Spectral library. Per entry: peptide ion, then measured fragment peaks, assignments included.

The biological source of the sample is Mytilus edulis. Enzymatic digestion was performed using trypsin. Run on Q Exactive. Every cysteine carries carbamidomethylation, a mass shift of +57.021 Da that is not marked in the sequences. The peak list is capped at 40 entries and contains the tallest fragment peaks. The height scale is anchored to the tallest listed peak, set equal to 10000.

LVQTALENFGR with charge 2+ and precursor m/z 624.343
1149.556 (rel. 1720)
1035.520 (rel. 6919) = y9
1034.538 (rel. 2351)
1018.497 (rel. 2668) = y9-NH3
982.478 (rel. 1689)
979.508 (rel. 2214)
963.498 (rel. 3308)
907.460 (rel. 10000) = y8
862.448 (rel. 4324)
806.413 (rel. 8262) = y7
763.381 (rel. 5581)
735.375 (rel. 8145) = y6
635.351 (rel. 1931)
634.338 (rel. 3079)
622.292 (rel. 5840) = y5
509.258 (rel. 4312) = y9-H2O^2
493.250 (rel. 4172) = y4
369.175 (rel. 1906)
237.123 (rel. 4346)
228.134 (rel. 1599) = VQ internal
215.102 (rel. 4060)
213.159 (rel. 2783) = b2
212.102 (rel. 1921)
201.123 (rel. 2213)
187.144 (rel. 4231)
187.107 (rel. 1929)
185.164 (rel. 9033) = a2
183.112 (rel. 1578)
175.119 (rel. 3169) = y1
173.128 (rel. 1881)
155.081 (rel. 3979)
147.112 (rel. 2764)
136.075 (rel. 4993)
130.086 (rel. 1594)
129.102 (rel. 5171)
127.086 (rel. 2837)
120.081 (rel. 5840) = immonium F
110.071 (rel. 2617)
102.055 (rel. 1689) = immonium E
101.071 (rel. 6270) = immonium Q
Confidence: confident, 99%